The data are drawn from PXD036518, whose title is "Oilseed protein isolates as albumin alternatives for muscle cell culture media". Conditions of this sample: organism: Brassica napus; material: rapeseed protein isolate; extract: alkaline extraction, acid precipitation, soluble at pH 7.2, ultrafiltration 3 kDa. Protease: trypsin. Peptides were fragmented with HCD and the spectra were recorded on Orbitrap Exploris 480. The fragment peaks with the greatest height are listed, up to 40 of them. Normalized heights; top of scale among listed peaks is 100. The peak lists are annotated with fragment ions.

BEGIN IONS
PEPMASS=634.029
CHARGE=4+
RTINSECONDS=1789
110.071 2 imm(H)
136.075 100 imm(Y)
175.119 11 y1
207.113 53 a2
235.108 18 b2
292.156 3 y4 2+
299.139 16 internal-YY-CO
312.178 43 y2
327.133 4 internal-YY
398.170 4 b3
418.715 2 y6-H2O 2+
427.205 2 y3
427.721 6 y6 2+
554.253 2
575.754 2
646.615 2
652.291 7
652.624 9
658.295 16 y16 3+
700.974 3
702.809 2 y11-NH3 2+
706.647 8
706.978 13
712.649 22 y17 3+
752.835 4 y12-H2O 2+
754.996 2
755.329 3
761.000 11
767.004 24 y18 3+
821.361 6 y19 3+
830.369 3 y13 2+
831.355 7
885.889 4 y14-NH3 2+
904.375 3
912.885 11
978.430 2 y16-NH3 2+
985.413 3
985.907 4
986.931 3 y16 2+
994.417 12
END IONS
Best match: AYYYGQQHTGEEHDRDRDHR, 99%
Calculated monoisotopic mass: 2532.0915 Da
Explained intensity: 77%
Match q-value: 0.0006
Source protein: Oleosin Bn-V (P29109)
Position in protein: 151-170
Organism: Brassica napus
Measured neutral mass: 2532.087 Da